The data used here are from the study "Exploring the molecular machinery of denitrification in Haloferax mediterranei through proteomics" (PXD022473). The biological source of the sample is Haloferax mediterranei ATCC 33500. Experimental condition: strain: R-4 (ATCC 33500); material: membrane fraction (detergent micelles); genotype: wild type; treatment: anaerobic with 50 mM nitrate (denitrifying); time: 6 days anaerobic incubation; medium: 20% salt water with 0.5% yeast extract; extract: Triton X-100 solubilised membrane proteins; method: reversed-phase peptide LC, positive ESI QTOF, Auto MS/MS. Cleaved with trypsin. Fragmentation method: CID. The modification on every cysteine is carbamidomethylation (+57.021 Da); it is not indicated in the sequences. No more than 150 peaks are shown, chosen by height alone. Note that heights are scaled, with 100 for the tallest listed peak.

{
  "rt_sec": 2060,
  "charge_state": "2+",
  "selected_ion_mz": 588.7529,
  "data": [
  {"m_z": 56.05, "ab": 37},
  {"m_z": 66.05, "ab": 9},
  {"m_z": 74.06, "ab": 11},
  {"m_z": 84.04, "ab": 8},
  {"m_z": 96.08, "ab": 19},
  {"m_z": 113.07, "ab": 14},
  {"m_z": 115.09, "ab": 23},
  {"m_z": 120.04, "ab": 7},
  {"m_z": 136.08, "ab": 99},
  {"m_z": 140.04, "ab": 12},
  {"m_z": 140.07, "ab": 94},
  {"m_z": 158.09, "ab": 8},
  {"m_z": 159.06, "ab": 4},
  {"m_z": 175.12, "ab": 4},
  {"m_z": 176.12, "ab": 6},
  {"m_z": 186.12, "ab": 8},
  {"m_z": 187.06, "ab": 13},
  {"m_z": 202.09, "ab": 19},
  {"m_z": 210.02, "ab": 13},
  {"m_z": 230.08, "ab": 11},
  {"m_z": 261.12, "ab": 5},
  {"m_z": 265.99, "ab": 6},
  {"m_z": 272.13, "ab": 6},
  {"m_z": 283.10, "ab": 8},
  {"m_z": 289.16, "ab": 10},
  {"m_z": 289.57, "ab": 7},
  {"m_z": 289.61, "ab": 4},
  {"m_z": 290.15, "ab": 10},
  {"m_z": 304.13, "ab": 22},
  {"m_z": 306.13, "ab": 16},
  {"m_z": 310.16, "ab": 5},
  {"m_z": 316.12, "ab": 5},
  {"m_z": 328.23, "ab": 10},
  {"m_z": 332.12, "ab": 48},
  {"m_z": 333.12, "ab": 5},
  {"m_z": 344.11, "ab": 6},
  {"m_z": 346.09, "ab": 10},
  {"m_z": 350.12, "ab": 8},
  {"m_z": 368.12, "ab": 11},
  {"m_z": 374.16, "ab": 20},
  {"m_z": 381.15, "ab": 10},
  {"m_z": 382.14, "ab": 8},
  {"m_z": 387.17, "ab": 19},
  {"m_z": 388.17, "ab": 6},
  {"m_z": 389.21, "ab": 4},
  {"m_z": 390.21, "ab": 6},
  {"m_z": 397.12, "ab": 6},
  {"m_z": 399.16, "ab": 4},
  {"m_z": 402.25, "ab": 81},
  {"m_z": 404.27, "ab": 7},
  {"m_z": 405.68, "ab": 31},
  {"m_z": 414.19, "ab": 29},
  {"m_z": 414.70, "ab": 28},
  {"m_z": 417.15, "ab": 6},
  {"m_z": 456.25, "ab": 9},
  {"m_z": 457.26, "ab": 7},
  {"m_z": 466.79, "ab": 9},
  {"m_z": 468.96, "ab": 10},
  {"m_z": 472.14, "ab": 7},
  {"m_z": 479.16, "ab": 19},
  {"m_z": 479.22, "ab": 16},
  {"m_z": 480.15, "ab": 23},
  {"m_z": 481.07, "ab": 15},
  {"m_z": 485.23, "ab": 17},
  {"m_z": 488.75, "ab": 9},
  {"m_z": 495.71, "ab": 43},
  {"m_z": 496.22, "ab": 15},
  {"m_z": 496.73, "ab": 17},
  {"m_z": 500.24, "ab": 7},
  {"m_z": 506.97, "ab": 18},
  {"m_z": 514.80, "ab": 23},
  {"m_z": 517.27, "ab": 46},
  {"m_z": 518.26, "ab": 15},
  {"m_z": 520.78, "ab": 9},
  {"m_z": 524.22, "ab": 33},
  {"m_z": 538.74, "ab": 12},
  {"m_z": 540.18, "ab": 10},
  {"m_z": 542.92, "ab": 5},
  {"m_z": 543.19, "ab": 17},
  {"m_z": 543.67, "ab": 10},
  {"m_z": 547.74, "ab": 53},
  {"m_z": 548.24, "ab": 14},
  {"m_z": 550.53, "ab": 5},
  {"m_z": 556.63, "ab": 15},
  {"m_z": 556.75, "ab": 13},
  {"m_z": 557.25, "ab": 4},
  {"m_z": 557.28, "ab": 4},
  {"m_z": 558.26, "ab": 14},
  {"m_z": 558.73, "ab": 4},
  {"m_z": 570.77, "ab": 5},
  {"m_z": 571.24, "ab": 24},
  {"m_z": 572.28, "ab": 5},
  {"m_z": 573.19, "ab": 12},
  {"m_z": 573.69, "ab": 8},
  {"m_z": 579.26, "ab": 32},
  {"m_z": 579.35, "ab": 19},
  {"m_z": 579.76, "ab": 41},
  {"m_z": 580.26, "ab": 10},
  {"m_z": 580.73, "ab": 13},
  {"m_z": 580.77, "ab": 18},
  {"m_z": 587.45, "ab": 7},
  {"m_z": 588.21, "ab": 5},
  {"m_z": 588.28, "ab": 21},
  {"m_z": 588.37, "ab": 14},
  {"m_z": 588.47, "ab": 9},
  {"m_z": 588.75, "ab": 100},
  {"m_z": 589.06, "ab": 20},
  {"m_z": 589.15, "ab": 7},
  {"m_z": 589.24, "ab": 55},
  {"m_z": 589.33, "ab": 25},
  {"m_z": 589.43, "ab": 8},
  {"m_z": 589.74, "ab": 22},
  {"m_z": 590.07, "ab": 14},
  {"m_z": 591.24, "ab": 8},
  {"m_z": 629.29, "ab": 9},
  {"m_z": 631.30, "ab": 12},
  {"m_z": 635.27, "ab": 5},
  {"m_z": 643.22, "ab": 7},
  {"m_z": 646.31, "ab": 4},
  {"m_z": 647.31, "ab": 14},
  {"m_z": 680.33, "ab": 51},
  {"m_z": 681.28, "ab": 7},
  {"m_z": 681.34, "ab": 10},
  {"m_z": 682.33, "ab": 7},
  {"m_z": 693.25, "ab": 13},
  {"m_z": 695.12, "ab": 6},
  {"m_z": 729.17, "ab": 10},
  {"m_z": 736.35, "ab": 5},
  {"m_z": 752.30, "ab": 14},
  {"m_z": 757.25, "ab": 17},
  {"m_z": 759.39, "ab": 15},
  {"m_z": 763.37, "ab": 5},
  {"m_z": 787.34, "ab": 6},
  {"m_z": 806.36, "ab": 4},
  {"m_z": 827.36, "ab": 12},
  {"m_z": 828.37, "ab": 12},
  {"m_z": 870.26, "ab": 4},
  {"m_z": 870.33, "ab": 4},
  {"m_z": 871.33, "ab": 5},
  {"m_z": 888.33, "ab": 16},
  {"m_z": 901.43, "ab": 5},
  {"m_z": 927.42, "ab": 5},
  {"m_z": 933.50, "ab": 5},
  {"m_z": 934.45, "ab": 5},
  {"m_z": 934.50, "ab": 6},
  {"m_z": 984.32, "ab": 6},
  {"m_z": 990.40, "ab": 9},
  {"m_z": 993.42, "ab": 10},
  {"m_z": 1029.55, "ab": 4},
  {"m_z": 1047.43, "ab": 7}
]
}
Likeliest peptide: EGYM[Oxidation]YDLNR
Probability: 0.99
PTMs: oxidation on M4; Molecular formula: C50H73N13O18S; Calculated monoisotopic mass: 1175.4917 Da; Error: -0.4 ppm; Observed mass: 1175.491 Da
Matched peaks: y1 at 175.12; y2 at 289.16; y3 at 402.25; y4 at 517.27; y5 at 680.33; y6 at 827.36; y6^2 at 414.19; y7^2 at 495.71; y8 at 1047.43; y8^2 at 524.22; b3 at 350.12; b7 at 888.33; y1-NH3 at 158.09; y2-NH3 at 272.13; y4-NH3 at 500.24; y6-NH3^2 at 405.68; b3-H2O at 332.12; b4-H2O at 479.16; b6-H2O at 757.25; b7-H2O at 870.33; parent-CH4SO^2 at 556.75; parent-H2O^2 at 579.76; parent^2 at 588.75; immonium E-H2O at 84.04; immonium Y at 136.08; y7^2 M+1 at 496.22; parent-CH4SO^2 M+1 at 557.25; parent-H2O^2 M+1 at 580.26; y5 M+1 at 681.34